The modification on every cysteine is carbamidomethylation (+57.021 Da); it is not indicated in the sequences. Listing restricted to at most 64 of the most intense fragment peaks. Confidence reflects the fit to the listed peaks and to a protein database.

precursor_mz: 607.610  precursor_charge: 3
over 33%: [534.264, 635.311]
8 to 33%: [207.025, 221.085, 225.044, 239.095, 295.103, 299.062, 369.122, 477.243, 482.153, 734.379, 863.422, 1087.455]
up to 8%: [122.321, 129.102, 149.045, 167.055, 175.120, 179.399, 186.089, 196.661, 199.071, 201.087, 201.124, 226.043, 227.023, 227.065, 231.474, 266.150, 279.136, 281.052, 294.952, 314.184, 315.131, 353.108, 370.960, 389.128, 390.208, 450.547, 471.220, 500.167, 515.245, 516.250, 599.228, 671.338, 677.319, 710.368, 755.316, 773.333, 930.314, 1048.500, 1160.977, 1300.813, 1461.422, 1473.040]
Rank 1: EDGSEVGVGGAQ[Deamidated]VTGSNTR
Est. probability: 0.90
Modified residues: deamidation on Q12
Calculated monoisotopic mass: 1819.8184 Da
Bonds covered: 9 of 18
Protein match: Cullin-3 (CUL3, Q13618)
Location: 570-588
Species: Homo sapiens
Measured neutral mass: 1819.808 Da
Order not fixed by the main ion series: E1-S4, E5-V8, G9-A11, N17-T18
Identified fragments: 175.120 y1, 186.089 int GGA, 201.087 int AQ[Deamidated], 201.124 int VT, 227.065 b2-18, 315.131 int GGAQ[Deamidated], 389.128 b4, 390.208 y3, 477.243 y4, 500.167 b5-18, 516.250 y5-18, 534.264 y5, 599.228 b6-18, 635.311 y6, 734.379 y7, 755.316 b8-18, 773.333 b8, 863.422 y8, 1048.500 y11, 1087.455 b12

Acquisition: Organism of origin: Homo sapiens. Proteolytic enzyme: trypsin. Fragmentation was carried out by HCD.